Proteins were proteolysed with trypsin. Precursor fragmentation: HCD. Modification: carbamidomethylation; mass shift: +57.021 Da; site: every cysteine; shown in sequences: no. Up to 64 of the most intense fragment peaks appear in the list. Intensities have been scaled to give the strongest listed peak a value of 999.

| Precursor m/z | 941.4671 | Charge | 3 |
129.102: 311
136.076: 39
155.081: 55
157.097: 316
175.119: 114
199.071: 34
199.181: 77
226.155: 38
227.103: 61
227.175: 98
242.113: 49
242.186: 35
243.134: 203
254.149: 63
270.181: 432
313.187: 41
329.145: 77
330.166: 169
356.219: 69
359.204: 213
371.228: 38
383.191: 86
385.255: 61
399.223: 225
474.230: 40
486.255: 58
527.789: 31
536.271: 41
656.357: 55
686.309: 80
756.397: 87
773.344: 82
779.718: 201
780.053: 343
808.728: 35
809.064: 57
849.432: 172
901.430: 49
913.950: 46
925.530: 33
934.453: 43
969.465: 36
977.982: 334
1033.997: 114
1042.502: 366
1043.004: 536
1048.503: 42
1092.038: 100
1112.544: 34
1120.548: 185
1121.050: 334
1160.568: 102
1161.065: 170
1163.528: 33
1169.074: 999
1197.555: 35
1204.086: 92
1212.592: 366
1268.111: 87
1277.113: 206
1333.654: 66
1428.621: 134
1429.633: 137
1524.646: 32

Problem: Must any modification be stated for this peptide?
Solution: Yes: carbamylation on the N-terminus.

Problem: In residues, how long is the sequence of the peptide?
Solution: 27 residues long.

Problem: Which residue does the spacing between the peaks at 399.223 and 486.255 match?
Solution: Measured gap 87.032 versus residue mass 87.032: a match to serine (S).

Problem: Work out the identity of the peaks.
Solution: 129.102 a1, 155.081 int(PG), 157.097 b1, 175.119 y1, 242.113 int(SPG), 242.186 a2, 243.134 int(LE), 254.149 int(PGV), 270.181 b2, 329.145 int(EAGA), 330.166 int(LES), 371.228 a3, 383.191 int(PGVE), 385.255 y3, 399.223 b3, 486.255 b4, 527.789 y10(2+), 656.357 y12(2+), 756.397 y14(2+), 808.728 y24(3+), 809.064 y24(3+) 13C, 849.432 y16(2+), 913.950 y17(2+), 925.530 y9, 969.465 y19-17(2+), 977.982 y19(2+), 1033.997 y20-17(2+), 1042.502 y20(2+), 1043.004 y20(2+) 13C, 1092.038 y21(2+), 1120.548 y22(2+), 1121.050 y22(2+) 13C, 1160.568 y23-17(2+), 1161.065 y23-17(2+) 13C, 1169.074 y23(2+), 1204.086 y24-17(2+), 1212.592 y24(2+), 1268.111 b25(2+), 1277.113 y25(2+), 1333.654 y26(2+)

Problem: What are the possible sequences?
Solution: (carb)-LLESPGVEAGEGEAEKEEAGAQGRPLR
Certainty: very strong